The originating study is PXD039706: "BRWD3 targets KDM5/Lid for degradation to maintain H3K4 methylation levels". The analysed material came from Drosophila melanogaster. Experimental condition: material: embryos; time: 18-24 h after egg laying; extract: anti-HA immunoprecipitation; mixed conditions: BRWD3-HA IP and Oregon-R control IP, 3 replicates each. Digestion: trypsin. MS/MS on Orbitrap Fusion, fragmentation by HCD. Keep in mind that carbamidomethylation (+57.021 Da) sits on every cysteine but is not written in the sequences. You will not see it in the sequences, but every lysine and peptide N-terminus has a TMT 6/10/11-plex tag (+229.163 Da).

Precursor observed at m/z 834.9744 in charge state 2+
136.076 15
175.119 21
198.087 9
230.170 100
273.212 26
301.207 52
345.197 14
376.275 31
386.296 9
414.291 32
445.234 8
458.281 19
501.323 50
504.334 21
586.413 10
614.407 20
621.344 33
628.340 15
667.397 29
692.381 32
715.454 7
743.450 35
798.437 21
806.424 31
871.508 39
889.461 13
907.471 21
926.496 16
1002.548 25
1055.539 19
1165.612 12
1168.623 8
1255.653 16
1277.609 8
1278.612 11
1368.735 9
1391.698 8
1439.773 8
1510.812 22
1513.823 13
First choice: ALSIEQMYQK (confidence 99%)
PTMs: only the fixed ones
Chemical formula: C69[13C]8H127N15[15N]2O21S
Theoretical neutral mass: 1667.9322 Da
Error: +1.2 ppm
Share of listed intensity explained: 68%
Organism: Drosophila melanogaster
Neutral mass: 1667.934 Da
Stretches of unproven order: none
Fragment assignments:
- y(1), 376.28
- y(2), 504.33
- y(3), 667.40
- y(4), 798.44
- y(5), 926.50
- y(6), 1055.54
- y(7), 1168.62
- y(8), 1255.65
- y(9), 1368.74
- b(1), 301.21
- b(2), 414.29
- b(3), 501.32
- b(4), 614.41
- b(5), 743.45
- b(6), 871.51
- b(7), 1002.55
- b(8), 1165.61
- a(1), 273.21
- a(2), 386.30
- a(4), 586.41
- a(5), 715.45
- imm(Y), 136.08
- intact tag, 230.17